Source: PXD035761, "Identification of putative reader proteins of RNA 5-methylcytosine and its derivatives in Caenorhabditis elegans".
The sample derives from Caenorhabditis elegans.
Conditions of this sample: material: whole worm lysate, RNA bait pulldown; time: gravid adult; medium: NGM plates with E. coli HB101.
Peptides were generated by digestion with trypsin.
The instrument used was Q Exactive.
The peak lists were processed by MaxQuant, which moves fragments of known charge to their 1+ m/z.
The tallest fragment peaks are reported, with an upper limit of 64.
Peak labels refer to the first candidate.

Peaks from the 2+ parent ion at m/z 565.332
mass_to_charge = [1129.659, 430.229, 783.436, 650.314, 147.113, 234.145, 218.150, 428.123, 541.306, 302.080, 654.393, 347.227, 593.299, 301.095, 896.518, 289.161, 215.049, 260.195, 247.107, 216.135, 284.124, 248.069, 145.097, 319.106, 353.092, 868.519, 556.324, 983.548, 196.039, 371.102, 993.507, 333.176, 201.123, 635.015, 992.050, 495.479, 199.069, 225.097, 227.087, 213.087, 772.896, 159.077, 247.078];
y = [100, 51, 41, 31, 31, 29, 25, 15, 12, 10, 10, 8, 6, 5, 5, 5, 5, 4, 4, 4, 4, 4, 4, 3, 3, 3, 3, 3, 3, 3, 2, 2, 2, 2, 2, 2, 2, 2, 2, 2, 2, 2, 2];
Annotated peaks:
y1 147.113
y2-H2O 216.135
y2 234.145
y3 347.227
b5 541.306
precursor-H2O(2+) 556.324
b6 654.393
b7 783.436
a8 868.519
b8 896.518
b9 983.548
precursor 1129.659
Leading candidate: REAALLELSK (confident, 99%)
Modifications: none
Calculated mass: 1128.6503 Da
Explained intensity: 54%
Backbone bonds with an ion: 5 of 9
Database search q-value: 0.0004
Source protein: CCR4-NOT transcription complex subunit 9 (ntl-9, Q18224)
Protein's organism: Caenorhabditis elegans
Order taken from the database: R1-L5